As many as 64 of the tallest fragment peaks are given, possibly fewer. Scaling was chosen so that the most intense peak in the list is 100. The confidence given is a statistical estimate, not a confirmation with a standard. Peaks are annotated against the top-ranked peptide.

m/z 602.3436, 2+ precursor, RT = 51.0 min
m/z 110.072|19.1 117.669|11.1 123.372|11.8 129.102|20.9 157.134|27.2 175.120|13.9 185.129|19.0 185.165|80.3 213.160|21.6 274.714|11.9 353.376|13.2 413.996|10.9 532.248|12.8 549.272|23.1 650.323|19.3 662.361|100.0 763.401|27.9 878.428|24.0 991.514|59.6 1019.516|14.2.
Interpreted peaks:
ion	m/z
y1+	175.120
y4+	549.272
y5+	650.323
y6+	763.401
y7+	878.428
y8+	991.514
b2+	213.160
y4-NH3+	532.248
a2+	185.165
Best hit: VILDLTPNYR [90%]
Chemical formula: C55H90N14O16; Calculated mass: 1202.6659 Da; Precursor error: +5.6 ppm; Share of listed intensity explained: 52%; Source protein: Amino acid transporter heavy chain SLC3A2 (SLC3A2, P08195); Protein positions: 304-313; Species: Homo sapiens; Neutral mass: 1202.673 Da

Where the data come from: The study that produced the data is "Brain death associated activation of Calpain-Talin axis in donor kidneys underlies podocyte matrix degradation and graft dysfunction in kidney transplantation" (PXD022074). The analysed material came from Homo sapiens. Conditions of this sample: run type: fraction series; material: kidney cortex biopsy, pooled; fraction: gel slice 06. The digest was prepared with trypsin. Measured on Q Exactive HF.